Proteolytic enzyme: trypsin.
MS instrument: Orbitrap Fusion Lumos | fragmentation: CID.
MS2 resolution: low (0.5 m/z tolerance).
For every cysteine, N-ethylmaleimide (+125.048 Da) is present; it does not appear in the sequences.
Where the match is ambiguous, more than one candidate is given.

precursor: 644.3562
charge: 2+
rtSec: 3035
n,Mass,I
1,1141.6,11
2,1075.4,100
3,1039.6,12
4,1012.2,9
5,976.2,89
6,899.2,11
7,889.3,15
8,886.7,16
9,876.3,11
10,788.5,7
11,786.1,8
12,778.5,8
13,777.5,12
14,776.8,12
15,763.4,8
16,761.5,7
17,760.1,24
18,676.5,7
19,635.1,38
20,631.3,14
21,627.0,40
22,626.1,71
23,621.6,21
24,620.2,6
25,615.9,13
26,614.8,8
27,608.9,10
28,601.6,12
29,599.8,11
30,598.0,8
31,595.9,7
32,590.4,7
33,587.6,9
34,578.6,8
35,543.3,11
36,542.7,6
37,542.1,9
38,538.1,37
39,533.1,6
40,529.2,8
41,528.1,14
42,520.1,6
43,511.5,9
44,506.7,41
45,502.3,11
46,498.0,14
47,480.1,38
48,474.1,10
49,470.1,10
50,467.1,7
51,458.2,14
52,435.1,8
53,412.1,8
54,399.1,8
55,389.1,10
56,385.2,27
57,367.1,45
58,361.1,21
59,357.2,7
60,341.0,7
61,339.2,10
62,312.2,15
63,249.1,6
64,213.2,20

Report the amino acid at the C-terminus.
Lysine (K)

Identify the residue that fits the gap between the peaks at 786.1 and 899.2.
The distance between the peaks is 113.1, which fits the residue mass of leucine or isoleucine (L/I), 113.1.

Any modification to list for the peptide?
No, none.

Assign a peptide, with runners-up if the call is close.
{"VLVSEEEIIEK": "99%"}

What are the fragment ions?
389.1 (y3) | 502.3 (y4) | 631.3 (y5) | 760.1 (y6) | 889.3 (y7) | 976.2 (y8) | 1075.4 (y9) | 538.1 (y9(2+)) | 213.2 (b2) | 312.2 (b3) | 399.1 (b4) | 528.1 (b5) | 786.1 (b7) | 899.2 (b8) | 1141.6 (b10) | 635.1 (precursor-H2O(2+))

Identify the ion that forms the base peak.
The ion y9 accounts for m/z 1075.4: the last 9 residues (VSEEEIIEK), charge 1+.

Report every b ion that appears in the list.
b2, b3, b4, b5, b7, b8 and b10.